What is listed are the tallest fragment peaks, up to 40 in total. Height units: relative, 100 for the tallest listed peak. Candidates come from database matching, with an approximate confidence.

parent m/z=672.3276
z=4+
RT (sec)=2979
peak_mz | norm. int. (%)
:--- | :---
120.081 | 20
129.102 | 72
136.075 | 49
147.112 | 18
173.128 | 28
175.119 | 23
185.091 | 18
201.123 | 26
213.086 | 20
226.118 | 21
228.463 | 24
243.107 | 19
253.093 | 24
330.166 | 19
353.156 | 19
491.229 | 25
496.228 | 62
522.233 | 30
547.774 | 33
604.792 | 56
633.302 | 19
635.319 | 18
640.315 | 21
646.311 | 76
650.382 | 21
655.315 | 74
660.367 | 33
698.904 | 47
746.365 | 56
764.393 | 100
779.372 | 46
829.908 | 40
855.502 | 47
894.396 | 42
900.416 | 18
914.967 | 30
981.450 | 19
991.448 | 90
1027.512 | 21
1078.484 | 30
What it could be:
#1 TNHIGHTGYLNTVTVSPDGSLCASGGK (prob. 0.90)
PTMs: none
Formula: C113H180N34O40S
Intensity explained: 63%
Source protein: Small ribosomal subunit protein RACK1 (RACK1, P63244)
Protein's organism: Homo sapiens
Precursor neutral mass: 2685.281 Da
Ion assignments:
129.102,y1-H2O
136.075,imm(Y)
147.112,y1
173.128,int TV-CO
185.091,int SP
201.123,int TV
213.086,int PD
353.156,b3
491.229,b9++
496.228,y11++
522.233,y6
547.774,b10++
604.792,b11++
635.319,y7
646.311,b12-H2O++
655.315,b12++
746.365,b14-H2O++
779.372,y9
894.396,y10
981.450,b9
991.448,y11
1078.484,y12

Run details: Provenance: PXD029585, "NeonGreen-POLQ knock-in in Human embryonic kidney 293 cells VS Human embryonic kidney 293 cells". organism=Homo sapiens. Recorded for this sample: strain: HEK-293T; material: nuclear extract; extract: mNeonGreen-Trap immunoprecipitation. The proteins underwent trypsin digestion. Instrument: Orbitrap Exploris 480 (fragmentation by HCD).